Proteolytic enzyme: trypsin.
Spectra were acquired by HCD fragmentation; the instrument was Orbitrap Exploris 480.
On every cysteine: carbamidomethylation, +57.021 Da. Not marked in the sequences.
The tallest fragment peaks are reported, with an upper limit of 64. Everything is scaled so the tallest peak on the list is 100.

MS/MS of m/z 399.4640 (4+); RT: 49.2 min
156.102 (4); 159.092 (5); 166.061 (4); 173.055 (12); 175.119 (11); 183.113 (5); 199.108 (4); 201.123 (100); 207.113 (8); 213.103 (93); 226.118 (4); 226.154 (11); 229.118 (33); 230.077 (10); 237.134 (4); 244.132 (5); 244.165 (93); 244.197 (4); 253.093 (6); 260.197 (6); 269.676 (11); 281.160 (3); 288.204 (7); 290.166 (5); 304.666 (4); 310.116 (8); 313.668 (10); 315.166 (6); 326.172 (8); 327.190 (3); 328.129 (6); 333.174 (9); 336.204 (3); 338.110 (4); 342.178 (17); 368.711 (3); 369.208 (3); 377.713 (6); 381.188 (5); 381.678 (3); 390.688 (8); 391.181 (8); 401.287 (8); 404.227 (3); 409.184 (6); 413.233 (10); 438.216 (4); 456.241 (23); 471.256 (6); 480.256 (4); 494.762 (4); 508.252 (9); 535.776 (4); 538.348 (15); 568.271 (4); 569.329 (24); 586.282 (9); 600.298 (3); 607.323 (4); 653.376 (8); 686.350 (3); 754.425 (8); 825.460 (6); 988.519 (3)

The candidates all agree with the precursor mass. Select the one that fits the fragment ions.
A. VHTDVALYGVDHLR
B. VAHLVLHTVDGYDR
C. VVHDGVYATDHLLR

C

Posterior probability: 99%
Labelled peaks: 175.119 = y1, 226.118 = b4++, 269.676 = y4++, 288.204 = y2, 327.190 = y5++, 336.204 = b3, 368.711 = y6-H2O++, 369.208 = y6-NH3++, 377.713 = y6++, 401.287 = y3, 404.227 = y7-H2O++, 413.233 = y7++, 480.256 = a5, 494.762 = y8++, 508.252 = b5, 535.776 = y9-NH3++, 538.348 = y4, 607.323 = b6, 653.376 = y5, 754.425 = y6, 825.460 = y7, 988.519 = y8